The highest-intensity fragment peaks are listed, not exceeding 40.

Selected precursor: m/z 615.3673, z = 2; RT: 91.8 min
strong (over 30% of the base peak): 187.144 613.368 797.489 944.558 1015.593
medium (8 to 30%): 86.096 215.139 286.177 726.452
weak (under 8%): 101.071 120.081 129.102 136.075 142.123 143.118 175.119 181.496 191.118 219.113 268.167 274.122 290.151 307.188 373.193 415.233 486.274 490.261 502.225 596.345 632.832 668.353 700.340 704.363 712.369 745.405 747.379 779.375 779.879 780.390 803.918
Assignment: TIAFALPLVER (99%)
PTMs: none | Formula: C58H96N14O15 | Calculated mass: 1228.7180 Da | Error: +1.7 ppm | Explained intensity: 87% | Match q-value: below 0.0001 | Neutral mass: 1228.720 Da
Peak annotations:
| m/z | ion |
|---|---|
| 86.10 | imm. L/I |
| 120.08 | imm. F |
| 175.12 | y1+ |
| 187.14 | a2+ |
| 191.12 | AF-CO internal |
| 215.14 | b2+ |
| 219.11 | AF internal |
| 268.17 | b3-H2O+ |
| 286.18 | b3+ |
| 290.15 | AFA internal |
| 307.19 | y5++ |
| 415.23 | b4-H2O+ |
| 486.27 | b5-H2O+ |
| 596.35 | y5-NH3+ |
| 613.37 | y5+ |
| 726.45 | y6+ |
| 797.49 | y7+ |
| 944.56 | y8+ |
| 1015.59 | y9+ |

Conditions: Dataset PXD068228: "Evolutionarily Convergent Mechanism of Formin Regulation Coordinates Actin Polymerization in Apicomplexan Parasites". The sample was obtained from Toxoplasma gondii ME49. Experimental condition: strain: ME49; extract: in-gel tryptic digest. Digestion: trypsin. Mass spectrometer: Orbitrap Eclipse.